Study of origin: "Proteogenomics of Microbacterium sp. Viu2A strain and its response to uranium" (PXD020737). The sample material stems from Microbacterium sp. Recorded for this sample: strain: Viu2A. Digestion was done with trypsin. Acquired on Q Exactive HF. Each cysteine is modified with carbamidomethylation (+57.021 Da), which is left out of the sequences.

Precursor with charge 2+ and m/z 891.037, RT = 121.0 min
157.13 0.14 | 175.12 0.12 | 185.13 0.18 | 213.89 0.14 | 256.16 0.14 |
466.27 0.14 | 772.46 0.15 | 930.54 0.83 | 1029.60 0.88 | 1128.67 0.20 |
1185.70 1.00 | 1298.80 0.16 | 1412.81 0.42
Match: AIALNLGVVSAGALVSGLR
Match probability: 0.99
Lower-ranked matches: none
Formula: C79H141N23O23 | Monoisotopic mass: 1780.0571 Da | Share of listed intensity explained: 97% | Bonds covered: 10 of 18 | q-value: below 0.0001 | Residues the ladder does not order: A1-I2, S10-A11, G12-L18
Explained peaks: 157.13 -> a2, 175.12 -> y1, 185.13 -> b2, 256.16 -> b3, 466.27 -> b5-NH3, 772.46 -> y8, 930.54 -> y10, 1029.60 -> y11, 1128.67 -> y12, 1185.70 -> y13, 1298.80 -> y14, 1412.81 -> y15